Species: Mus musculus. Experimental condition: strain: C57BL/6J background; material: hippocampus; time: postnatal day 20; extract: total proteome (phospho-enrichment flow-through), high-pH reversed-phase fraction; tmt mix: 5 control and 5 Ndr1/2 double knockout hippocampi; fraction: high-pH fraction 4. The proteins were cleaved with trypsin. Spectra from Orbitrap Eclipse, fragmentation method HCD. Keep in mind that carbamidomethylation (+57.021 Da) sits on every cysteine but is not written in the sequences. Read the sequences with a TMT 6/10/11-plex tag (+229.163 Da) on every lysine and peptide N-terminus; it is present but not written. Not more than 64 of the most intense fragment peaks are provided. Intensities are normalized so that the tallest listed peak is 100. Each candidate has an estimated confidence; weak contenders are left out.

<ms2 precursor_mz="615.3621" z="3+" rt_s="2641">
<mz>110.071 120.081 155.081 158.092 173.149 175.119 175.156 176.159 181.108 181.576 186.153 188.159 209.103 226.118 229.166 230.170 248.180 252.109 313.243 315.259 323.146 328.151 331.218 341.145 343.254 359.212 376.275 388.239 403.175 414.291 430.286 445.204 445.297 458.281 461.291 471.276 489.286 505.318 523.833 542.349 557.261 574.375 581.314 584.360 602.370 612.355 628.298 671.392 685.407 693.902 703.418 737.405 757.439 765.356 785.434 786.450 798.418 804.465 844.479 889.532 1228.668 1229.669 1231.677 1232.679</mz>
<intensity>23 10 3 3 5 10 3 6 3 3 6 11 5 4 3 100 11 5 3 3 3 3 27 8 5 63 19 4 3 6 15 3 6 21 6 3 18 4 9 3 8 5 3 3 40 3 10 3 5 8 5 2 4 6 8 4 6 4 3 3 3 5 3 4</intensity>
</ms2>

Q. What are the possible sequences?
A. EVPGADSKPEK
Reliability: high, 99%

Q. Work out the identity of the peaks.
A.
y1 376.275
y2 505.318
y3 602.370
y5++ 523.833
y9++ 693.902
b1 359.212
b2 458.281
b4 612.355
b6 798.418
y3-H2O 584.360
a1 331.218
a2 430.286
internal PGA 226.118
internal PGAD 341.145
internal SKP 542.349
internal SKPE 671.392
internal PGADSK 785.434
whole tag 230.170

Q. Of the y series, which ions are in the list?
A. y1, y2, y3, y5 and y9.

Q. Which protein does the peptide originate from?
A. Adhesion G protein-coupled receptor B1 (Adgrb1, Q3UHD1), residues 1510 to 1520.

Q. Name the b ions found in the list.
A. b1, b2, b4 and b6.

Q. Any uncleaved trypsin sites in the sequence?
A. Zero missed sites.